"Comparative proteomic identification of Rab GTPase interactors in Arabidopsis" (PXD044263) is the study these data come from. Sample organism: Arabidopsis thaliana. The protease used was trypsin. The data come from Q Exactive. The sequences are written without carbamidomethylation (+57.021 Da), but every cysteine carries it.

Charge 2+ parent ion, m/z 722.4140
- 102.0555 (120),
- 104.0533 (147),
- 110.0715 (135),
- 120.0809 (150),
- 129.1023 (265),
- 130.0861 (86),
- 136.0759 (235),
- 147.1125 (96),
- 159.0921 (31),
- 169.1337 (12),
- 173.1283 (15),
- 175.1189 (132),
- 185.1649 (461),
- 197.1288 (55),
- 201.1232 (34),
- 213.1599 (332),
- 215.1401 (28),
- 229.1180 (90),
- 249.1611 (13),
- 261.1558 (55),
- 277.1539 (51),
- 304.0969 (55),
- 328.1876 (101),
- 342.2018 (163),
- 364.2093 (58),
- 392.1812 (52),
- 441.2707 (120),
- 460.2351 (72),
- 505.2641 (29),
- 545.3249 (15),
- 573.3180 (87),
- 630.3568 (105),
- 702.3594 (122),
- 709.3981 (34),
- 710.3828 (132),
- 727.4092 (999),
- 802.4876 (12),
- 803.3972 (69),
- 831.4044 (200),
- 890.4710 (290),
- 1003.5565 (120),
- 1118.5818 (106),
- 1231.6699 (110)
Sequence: LVLDLYPPGTSIR 99%
Chemical formula: C67H110N16O19
Calculated monoisotopic mass: 1442.8133 Da
Bond coverage: 7 of 12
Order not fixed by the main ion series: L1-V2, P8-I12
Marked peaks:
136.0759  imm Y
173.1283  internal SI-CO
175.1189  y1
185.1649  a2
201.1232  internal SI
213.1599  b2
229.1180  internal LD
249.1611  internal LY-CO
277.1539  internal LY
328.1876  internal VLD
342.2018  internal LDL
364.2093  y7++
392.1812  internal DLY
441.2707  b4
505.2641  internal LDLY
630.3568  y6
709.3981  y7-H2O
710.3828  y7-NH3
727.4092  y7
890.4710  y8
1003.5565  y9
1118.5818  y10
1231.6699  y11